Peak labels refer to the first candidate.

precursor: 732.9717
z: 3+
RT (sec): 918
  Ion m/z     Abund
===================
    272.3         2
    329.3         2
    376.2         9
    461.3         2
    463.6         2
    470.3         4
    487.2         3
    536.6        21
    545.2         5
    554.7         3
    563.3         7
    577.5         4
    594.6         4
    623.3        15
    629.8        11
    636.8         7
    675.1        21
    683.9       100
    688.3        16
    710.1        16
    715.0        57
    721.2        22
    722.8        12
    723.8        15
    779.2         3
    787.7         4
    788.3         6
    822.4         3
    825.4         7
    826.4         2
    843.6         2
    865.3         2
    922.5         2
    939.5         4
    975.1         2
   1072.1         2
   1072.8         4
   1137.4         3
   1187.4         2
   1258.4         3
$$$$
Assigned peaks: 376.2 [y(1) +K(tmt)] | 623.3 [y(3) +SC(cam)] | 825.4 [y(5) +DS] | 939.5 [y(6) +N] | 470.3 [y(6)^2] | 563.3 [y(8)^2 +DA] | 536.6 [b(7)^2] | 1187.4 [b(8) +D] | 1258.4 [b(9) +A] | 629.8 [b(9)^2] | 787.7 [b(12)^2 +NDS] | 710.1 [b(4)-H2O] | 545.2 [b(8)-H3PO4^2] | 822.4 [b(13)-H2O^2] | 826.4 [y(5) iso1]
Matches:
1) (tmt)-DTDS(ph)DTQDANDSSC(cam)K(tmt) (65%)
2) (tmt)-DT(ph)DSDTQDANDSSC(cam)K(tmt) (25%)
3) (tmt)-DTDSDT(ph)QDANDSSC(cam)K(tmt) (10%)
The peaks do not settle the modification site.
From protein: Disks large-associated protein 4 (DLGAP4, Q9Y2H0); Precursor neutral mass: 2195.893 Da

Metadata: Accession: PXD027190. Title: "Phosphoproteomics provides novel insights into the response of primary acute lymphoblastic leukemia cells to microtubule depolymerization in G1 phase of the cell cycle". The origin of the sample is Homo sapiens. Experimental condition: strain: ALL-5 primary acute lymphoblastic leukemia cells; material: cells (G1 phase, elutriated); health: acute lymphoblastic leukemia; medium: Iscove's Modified Dulbecco's Medium with supplements; extract: phosphopeptide enriched (TiO2 and Fe-NTA). Protein cleavage by trypsin. The experiment used Orbitrap Fusion Lumos as its mass spectrometer. Low-resolution MS/MS; allow 0.5 m/z on fragment masses.